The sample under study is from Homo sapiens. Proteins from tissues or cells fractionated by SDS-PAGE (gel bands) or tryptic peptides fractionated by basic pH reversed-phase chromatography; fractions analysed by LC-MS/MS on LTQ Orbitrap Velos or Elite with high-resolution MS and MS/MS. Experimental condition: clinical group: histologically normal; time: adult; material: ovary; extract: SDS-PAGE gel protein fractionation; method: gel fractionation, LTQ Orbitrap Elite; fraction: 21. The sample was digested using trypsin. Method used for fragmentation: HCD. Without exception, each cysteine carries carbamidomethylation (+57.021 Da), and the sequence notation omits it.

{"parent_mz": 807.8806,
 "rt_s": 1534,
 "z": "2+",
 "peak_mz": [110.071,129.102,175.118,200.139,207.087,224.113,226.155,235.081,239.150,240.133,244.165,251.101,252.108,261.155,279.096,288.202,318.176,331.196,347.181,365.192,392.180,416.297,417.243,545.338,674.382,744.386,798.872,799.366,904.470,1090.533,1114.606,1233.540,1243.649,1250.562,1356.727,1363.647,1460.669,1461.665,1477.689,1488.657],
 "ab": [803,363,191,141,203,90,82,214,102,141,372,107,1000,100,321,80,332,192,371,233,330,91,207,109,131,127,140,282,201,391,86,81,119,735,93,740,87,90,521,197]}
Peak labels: y1 +R (175.118), y2 +I (288.202), y3 +K (416.297), y4 +E (545.338), y5 +E (674.382), y7 +TE (904.470), y9 +GE (1090.533), y10 +C (1250.562), y11 +L (1363.647), y12 +N (1477.689), b2 +HN (252.108), b3 +L (365.192), y10-NH3 (1233.540), y12-NH3 (1460.669), b2-NH3 (235.081), b3-H2O (347.181), a2 (224.113), precursor-H2O(2+) (798.872), precursor-NH3(2+) (799.366), immonium H (110.071), y12-NH3 13C (1461.665)
Match: HNLCGETEEEKIR
Est. probability: 99%
Elemental formula: C65H107N21O25S; Theoretical neutral mass: 1613.7468 Da; Precursor error: -0.1 ppm; Intensity explained: 65%; Cleavages seen: 10 of 12
Likely co-fragmented peptide: KQIEELKGQEVSPK, charge 2, m/z 806.95; its peaks: y2 (244.165), y3 (331.196), y7 (744.386), y10 (1114.606), y11 (1243.649), y12 (1356.727)